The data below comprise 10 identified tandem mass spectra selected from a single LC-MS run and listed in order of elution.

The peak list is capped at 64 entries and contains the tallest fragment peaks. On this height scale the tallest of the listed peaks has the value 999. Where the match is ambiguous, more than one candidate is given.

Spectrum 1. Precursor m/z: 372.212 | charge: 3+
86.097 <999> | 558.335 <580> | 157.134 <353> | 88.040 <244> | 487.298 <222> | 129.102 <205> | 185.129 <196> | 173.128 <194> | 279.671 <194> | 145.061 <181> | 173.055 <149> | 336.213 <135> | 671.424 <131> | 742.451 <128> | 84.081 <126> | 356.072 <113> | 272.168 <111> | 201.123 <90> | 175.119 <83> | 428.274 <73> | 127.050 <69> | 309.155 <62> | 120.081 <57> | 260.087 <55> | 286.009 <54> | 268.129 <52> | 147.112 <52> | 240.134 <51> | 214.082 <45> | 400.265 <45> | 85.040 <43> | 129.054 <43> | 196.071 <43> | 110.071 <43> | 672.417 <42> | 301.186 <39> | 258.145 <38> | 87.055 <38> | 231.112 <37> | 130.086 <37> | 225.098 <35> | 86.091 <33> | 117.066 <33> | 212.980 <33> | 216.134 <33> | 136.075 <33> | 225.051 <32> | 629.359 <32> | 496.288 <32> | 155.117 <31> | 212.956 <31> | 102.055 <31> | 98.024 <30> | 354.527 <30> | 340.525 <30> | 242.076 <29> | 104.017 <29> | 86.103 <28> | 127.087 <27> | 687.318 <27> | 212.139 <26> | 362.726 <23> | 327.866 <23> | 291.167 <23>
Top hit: DGSIAIASKPR (99%)
PTMs: none; Intensity explained: 72%
What each peak is:
86.10 → imm L/I
558.34 → y5
157.13 → int(IA-CO)
88.04 → a1
487.30 → y4
185.13 → int(IA)
173.13 → int(SI-CO)
279.67 → y5 2+
145.06 → a2
173.06 → b2
336.21 → y6 2+
671.42 → y6
742.45 → y7
84.08 → imm K-NH3
272.17 → y2
201.12 → int(SI)
175.12 → y1
428.27 → y8 2+
260.09 → b3
240.13 → int(GSI-H2O)
400.27 → y3
258.15 → int(GSI)
216.13 → int(SK)
242.08 → b3-H2O
362.73 → y7-H2O 2+

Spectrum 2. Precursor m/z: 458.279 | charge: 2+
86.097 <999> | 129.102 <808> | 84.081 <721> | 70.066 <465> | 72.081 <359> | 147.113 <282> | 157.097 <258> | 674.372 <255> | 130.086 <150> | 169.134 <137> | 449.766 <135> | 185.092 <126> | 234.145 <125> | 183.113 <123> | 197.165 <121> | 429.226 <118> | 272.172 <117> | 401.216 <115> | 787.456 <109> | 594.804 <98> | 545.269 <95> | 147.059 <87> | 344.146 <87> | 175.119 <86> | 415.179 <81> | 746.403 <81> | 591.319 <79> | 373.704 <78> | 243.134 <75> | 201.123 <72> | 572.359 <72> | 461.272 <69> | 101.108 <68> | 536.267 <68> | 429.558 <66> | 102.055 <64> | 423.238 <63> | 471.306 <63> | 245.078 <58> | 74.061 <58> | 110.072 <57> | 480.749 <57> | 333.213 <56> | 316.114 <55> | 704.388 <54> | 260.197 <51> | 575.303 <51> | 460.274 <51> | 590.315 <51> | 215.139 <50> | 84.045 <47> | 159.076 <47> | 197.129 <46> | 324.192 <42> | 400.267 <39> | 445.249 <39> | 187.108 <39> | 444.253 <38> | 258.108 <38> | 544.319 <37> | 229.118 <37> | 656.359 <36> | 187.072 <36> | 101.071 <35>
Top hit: KIVDEAIK (95%) / KIVEEGIK (5%)
PTMs: none; Intensity explained: 53%
What each peak is (first sequence):
86.10 → imm L/I
129.10 → y1-H2O
84.08 → imm K-NH3
72.08 → imm V
147.11 → y1
674.37 → y6
130.09 → y1-NH3
449.77 → p-NH3 2+
787.46 → y7
344.15 → int(VDE)
101.11 → a1
102.06 → imm E
316.11 → int(DEA)
260.20 → y2
575.30 → y5
460.27 → y4
84.05 → imm E-H2O
656.36 → b6

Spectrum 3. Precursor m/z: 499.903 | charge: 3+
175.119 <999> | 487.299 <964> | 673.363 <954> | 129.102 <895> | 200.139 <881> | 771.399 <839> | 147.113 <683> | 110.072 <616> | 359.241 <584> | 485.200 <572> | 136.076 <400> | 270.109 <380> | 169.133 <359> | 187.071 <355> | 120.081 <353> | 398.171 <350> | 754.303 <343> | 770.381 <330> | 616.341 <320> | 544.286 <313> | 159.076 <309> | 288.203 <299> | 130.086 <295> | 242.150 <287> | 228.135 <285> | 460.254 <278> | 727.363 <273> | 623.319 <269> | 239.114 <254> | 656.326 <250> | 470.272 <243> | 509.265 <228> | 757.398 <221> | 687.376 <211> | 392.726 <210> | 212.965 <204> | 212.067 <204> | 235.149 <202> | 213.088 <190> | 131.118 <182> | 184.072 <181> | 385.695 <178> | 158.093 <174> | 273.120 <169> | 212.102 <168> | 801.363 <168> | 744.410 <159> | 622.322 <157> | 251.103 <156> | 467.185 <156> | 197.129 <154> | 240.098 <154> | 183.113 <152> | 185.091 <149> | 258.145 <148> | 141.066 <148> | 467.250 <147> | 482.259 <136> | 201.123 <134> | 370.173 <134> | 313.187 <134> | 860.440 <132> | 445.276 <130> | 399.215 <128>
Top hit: DPNASPGDAGEQAIR (99%)
PTMs: none; Intensity explained: 36%
What each peak is:
175.12 → y1
487.30 → y4
673.36 → y6
359.24 → y3
485.20 → b5
270.11 → int(PGD)
398.17 → b4
754.30 → b8
616.34 → y5
288.20 → y2
470.27 → y4-NH3
213.09 → b2
158.09 → y1-NH3
273.12 → int(NAS)
467.19 → b5-H2O
185.09 → a2
370.17 → a4
313.19 → int(QAI)

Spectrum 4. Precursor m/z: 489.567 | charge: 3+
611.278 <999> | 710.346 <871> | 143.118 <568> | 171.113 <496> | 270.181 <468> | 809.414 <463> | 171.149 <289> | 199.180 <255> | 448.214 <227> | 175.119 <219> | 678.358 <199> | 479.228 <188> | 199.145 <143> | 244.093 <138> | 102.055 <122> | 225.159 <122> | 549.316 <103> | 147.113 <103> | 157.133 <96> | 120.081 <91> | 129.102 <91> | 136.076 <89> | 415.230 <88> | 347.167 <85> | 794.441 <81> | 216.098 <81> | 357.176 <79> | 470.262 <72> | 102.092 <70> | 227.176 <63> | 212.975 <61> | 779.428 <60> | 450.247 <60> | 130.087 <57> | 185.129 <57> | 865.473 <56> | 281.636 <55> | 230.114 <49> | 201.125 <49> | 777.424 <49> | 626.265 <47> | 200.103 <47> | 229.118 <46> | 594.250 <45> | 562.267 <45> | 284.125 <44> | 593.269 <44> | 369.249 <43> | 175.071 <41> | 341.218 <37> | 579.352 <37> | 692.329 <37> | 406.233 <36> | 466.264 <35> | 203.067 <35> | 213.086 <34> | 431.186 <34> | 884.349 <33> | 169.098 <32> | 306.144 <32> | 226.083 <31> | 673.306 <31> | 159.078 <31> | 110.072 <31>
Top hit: LINEIEEM[Oxidation]GGM[Oxidation]AK (90%)
PTMs: oxidation on M8 and oxidation on M11; Intensity explained: 15%
What each peak is:
199.18 → a2
479.23 → y5
102.06 → imm E
147.11 → y1
129.10 → y1-H2O
415.23 → y5-CH4SO
470.26 → b4
227.18 → b2
130.09 → y1-NH3
201.13 → y2-NH3
626.27 → y6
562.27 → y6-CH4SO
341.22 → b3
884.35 → y8
Probable co-eluting peptide: GIVVYTGDR (2+), giving b2 171.11, y1 175.12, b3 270.18, y3 347.17, b4 369.25, y4 448.21, y5 611.28, y6 710.35, y7 809.41

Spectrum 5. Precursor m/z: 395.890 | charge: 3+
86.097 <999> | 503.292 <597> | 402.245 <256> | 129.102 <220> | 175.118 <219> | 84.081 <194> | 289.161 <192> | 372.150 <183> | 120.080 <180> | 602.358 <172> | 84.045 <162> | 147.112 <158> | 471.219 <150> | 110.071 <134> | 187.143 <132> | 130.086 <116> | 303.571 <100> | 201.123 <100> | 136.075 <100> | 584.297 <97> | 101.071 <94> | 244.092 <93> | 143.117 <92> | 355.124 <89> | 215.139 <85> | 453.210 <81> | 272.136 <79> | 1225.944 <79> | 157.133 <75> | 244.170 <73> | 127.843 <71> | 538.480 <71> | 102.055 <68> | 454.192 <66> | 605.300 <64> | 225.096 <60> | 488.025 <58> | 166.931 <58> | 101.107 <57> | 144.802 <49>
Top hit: QNEVLVTINR (99%)
PTMs: none; Intensity explained: 67%
What each peak is:
86.10 → imm L/I
503.29 → y4
402.25 → y3
175.12 → y1
289.16 → y2
372.15 → b3
602.36 → y5
84.05 → imm E-H2O
471.22 → b4
187.14 → int(TI-CO)
201.12 → int(VT)
584.30 → b5
101.07 → a1
244.09 → int(NE)
355.12 → b3-NH3
215.14 → int(TI)
453.21 → b4-H2O
272.14 → y2-NH3
102.06 → imm E
454.19 → b4-NH3
225.10 → b2-H2O

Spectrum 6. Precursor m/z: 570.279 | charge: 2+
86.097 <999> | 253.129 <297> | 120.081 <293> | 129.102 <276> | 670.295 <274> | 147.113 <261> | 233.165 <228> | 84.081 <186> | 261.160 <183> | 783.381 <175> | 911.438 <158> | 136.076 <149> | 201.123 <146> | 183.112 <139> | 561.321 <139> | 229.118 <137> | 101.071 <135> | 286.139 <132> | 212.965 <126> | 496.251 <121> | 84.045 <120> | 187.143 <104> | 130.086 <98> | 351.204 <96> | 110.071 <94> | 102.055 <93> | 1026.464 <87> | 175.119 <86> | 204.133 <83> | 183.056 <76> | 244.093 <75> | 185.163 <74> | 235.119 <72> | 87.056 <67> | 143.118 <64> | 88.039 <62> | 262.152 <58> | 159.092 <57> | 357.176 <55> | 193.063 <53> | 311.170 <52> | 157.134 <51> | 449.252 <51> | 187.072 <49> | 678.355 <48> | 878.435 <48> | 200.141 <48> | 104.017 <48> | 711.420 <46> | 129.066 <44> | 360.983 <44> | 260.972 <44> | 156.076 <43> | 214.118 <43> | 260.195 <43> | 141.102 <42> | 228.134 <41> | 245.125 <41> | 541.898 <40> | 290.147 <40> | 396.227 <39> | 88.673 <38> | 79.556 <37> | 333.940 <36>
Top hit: LDGALC[Propionamide]SFSR (99%)
PTMs: propionamide on C6; Intensity explained: 40%
What each peak is:
86.10 → imm L/I
120.08 → imm F
670.30 → y5
783.38 → y6
911.44 → y8
201.12 → a2
229.12 → b2
286.14 → b3
496.25 → y4
1026.46 → y9
175.12 → y1
244.09 → int(DGA)
88.04 → imm D
262.15 → y2
357.18 → b4
245.13 → y2-NH3

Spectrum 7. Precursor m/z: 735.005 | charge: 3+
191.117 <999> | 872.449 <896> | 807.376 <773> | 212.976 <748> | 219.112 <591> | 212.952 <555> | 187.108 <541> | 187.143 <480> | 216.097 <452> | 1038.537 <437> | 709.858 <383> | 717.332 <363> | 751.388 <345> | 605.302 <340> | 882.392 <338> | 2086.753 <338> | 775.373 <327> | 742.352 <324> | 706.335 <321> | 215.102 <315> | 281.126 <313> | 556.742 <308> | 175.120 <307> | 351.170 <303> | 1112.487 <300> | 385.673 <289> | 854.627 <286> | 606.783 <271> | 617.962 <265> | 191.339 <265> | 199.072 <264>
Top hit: AFDQQMASLVTEHM[Oxidation]AGHGTR (90%)
PTMs: oxidation on M14; Intensity explained: 33%
What each peak is:
191.12 → a2
807.38 → y15 2+
219.11 → b2
882.39 → y8
775.37 → y15-CH4SO 2+
706.34 → y13 2+
556.74 → y10 2+
175.12 → y1
1112.49 → y10

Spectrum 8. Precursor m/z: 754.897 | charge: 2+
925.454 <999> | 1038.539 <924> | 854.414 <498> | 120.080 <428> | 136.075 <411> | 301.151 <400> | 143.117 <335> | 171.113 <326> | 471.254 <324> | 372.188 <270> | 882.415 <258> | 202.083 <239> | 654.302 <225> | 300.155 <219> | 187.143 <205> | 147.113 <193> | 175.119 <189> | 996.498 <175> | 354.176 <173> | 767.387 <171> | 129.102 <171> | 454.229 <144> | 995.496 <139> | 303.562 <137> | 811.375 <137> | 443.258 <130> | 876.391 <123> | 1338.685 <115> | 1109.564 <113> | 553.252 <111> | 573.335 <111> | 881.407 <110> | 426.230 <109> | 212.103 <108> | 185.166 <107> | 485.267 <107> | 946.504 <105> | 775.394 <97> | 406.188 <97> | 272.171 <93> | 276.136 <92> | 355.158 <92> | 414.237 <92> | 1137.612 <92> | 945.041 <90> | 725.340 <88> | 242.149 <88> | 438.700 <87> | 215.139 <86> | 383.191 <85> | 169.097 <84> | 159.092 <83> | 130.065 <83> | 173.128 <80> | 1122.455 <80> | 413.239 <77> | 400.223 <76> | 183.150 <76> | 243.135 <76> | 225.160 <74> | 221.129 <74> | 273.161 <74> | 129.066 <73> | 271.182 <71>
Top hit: AVSNVIASLTFGC[Propionamide]R (99%)
PTMs: propionamide on C13; Intensity explained: 59%
What each peak is:
925.45 → y8
1038.54 → y9
854.41 → y7
120.08 → imm F
301.15 → int(VSN)
143.12 → a2
171.11 → b2
471.25 → b5
372.19 → b4
202.08 → int(SN)
654.30 → y5
187.14 → int(LT-CO)
175.12 → y1
354.18 → b4-H2O
767.39 → y6
454.23 → b5-NH3
443.26 → a5
1338.69 → y12
553.25 → y4
406.19 → y3
355.16 → b4-NH3
414.24 → int(SNVI)
1137.61 → y10
215.14 → int(LT)

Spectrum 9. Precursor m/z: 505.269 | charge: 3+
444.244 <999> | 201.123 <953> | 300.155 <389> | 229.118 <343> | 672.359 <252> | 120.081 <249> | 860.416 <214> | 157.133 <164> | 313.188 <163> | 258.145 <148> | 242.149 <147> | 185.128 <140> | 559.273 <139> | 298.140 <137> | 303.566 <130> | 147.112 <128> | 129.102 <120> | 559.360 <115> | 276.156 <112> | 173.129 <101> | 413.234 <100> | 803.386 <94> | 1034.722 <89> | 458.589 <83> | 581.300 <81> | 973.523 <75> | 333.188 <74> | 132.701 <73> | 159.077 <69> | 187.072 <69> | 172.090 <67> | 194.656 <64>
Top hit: DLAIQLGMLDPAEK (99%)
PTMs: none; Intensity explained: 78%
What each peak is:
444.24 → y4
201.12 → a2
300.16 → b3
229.12 → b2
672.36 → y6
860.42 → y8
157.13 → int(LA-CO)
313.19 → int(AIQ)
258.15 → y2-H2O
242.15 → int(IQ)
185.13 → int(LA)
559.27 → y5
298.14 → int(PAE)
147.11 → y1
129.10 → y1-H2O
276.16 → y2
413.23 → b4
803.39 → y7

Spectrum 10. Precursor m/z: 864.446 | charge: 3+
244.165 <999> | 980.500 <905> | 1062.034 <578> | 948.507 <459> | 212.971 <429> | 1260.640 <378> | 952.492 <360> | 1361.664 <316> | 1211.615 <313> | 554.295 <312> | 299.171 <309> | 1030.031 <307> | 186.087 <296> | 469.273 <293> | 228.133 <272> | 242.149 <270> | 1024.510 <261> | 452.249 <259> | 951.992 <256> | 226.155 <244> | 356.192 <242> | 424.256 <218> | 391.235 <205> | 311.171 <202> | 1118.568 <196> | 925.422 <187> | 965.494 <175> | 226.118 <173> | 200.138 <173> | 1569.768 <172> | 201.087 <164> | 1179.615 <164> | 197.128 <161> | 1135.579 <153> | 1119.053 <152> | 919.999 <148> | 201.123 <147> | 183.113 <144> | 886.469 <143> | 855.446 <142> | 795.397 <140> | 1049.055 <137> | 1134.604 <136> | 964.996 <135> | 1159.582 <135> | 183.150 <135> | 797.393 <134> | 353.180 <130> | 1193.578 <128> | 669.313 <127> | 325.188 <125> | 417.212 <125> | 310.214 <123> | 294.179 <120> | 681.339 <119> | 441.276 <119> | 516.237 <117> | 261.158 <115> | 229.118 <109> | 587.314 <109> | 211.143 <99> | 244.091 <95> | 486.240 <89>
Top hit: AVANLYGPLM[Oxidation]ALTHVVQQDYFPK (99%)
PTMs: oxidation on M10; Intensity explained: 61%
What each peak is:
244.17 → y2
980.50 → y17 2+
1062.03 → y18 2+
948.51 → y17-CH4SO 2+
1260.64 → y10
952.49 → y16 2+ 13C
1361.66 → y11
554.30 → y4
299.17 → int(ANL)
1030.03 → y18-CH4SO 2+
186.09 → int(AN)
469.27 → b5
228.13 → int(NL)
242.15 → b3
1024.51 → y8
452.25 → b5-NH3
951.99 → y16 2+
226.16 → y2-H2O
356.19 → b4
391.24 → y3
1118.57 → y19 2+
200.14 → int(NL-CO)
183.15 → int(PL-CO)
797.39 → y6
669.31 → y5
681.34 → y11 2+
211.14 → int(PL)
244.09 → int(QD)

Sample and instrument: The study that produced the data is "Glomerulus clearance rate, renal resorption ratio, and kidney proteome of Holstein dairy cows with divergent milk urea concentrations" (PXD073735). The origin of the sample is Bos taurus. Experimental condition: strain: German Holstein; material: kidney cortex and medulla; medium: total mixed ration, 15% crude protein. Protein cleavage by trypsin. Measured on Q Exactive HF.